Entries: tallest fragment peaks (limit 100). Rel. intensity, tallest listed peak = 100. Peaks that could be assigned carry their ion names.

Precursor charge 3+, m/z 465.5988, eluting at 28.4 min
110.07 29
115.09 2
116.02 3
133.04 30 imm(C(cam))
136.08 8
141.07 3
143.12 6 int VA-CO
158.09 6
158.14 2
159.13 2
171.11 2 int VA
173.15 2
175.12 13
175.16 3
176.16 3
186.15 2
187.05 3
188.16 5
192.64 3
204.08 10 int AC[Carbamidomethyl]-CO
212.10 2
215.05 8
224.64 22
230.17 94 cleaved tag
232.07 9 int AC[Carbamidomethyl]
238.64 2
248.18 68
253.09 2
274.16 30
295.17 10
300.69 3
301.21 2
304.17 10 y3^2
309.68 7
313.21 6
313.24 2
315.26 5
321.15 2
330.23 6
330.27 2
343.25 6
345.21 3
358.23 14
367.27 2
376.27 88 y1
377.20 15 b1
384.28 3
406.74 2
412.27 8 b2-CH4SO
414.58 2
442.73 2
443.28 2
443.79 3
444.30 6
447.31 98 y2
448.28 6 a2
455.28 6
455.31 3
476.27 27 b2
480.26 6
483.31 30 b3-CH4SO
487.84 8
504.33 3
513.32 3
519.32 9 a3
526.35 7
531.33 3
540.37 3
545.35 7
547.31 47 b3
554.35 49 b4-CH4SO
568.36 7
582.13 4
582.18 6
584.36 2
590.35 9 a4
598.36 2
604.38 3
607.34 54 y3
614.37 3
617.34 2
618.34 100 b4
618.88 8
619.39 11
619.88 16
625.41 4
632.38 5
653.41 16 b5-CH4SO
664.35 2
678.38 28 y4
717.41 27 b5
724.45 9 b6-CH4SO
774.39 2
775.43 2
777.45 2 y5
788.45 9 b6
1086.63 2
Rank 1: [TMT6plex]-M[Oxidation]VAAVAC[Carbamidomethyl]AK[TMT6plex] (near certain)
Calculated mass: 1393.7827 Da; Mass error: -5.8 ppm; Explained intensity: 64%; Bonds covered: 8 of 8; Source protein: Methylcrotonoyl-CoA carboxylase beta chain, mitochondrial (Mccc2, Q3ULD5); Protein's organism: Mus musculus; Neutral mass: 1393.775 Da; Order not fixed by the main ion series: none

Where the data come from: The specimen is from Mus musculus. The sample: material: CD4+ T cell blasts; extract: streptavidin affinity purification; mixed: p110δ-AviTag vs control pull-down, unstimulated vs TCR-stimulated. The digest was prepared with trypsin. These are HCD spectra acquired on Q Exactive Plus.